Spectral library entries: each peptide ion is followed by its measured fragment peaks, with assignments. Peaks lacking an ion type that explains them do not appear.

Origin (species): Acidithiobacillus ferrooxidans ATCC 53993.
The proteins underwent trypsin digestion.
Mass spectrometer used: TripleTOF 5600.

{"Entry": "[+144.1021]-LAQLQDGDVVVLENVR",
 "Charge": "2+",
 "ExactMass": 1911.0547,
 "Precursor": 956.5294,
 "peakList": [[329.233, 228, "b2"], [388.225, 116, "y3"], [429.298, 294, "a3"], [457.285, 999, "b3"], [542.374, 118, "a4"], [570.370, 307, "b4"], [630.348, 262, "y5"], [698.415, 289, "b5"], [729.426, 205, "y6"], [813.453, 235, "b6"], [828.497, 176, "y7"], [927.554, 468, "y8"], [948.007, 148, "prec-NH3++"], [985.510, 335, "b8"], [1084.561, 163, "b9"], [1099.616, 775, "y10"], [1183.647, 273, "b10"], [1214.623, 495, "y11"], [1324.711, 350, "y12-H2O"], [1342.699, 544, "y12"], [1455.761, 568, "y13"], [1566.804, 119, "y14-NH3"], [1583.816, 362, "y14"], [1654.870, 775, "y15"]]}
Certainty: very strong

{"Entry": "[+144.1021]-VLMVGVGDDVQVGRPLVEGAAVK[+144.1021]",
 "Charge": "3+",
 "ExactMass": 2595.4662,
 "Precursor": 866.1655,
 "peakList": [[145.110, 554, "intact tag"], [216.183, 355, "a1"], [244.178, 511, "b1"], [291.213, 973, "y1"], [357.260, 866, "b2"], [390.283, 361, "y2"], [460.306, 255, "a3"], [461.318, 262, "y3"], [488.301, 999, "b3"], [587.367, 367, "b4"], [589.381, 331, "y5"], [644.387, 370, "b5"], [718.424, 268, "y6"], [817.495, 162, "y7"], [1027.627, 490, "y9"], [1240.736, 239, "y11"], [1322.795, 160, "y12-NH3"], [1339.820, 146, "y12"], [1467.877, 168, "y13"], [1566.944, 213, "y14"], [1681.954, 220, "y15"], [1854.011, 326, "y17"], [2010.107, 897, "y19"], [2109.159, 497, "y20"], [2240.229, 408, "y21"], [2353.310, 430, "y22"]]}
Certainty: very strong